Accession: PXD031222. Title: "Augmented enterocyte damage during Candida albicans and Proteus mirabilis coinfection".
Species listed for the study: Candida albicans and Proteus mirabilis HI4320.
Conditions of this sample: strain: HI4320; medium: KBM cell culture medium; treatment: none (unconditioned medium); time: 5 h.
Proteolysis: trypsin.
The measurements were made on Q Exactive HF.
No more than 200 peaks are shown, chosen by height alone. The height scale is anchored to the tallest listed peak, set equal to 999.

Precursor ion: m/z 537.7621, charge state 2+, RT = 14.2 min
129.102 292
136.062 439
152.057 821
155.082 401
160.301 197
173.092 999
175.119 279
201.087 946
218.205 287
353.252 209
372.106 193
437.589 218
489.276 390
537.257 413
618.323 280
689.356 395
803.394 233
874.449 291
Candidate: (ac)-SADENNKVR [good]
PTMs: acetylation on the N-terminus
Theoretical neutral mass: 1073.5102 Da
Explained intensity: 35%
Cleavages seen: 2 of 8
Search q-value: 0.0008
From protein: Kinetochore-associated protein (NNF1, Q5A9E6)
Stretches of unproven order: S1-A2, D3-V8
Annotated peaks: a2 at 173.092; y1 at 175.119; b2 at 201.087; y7 at 874.449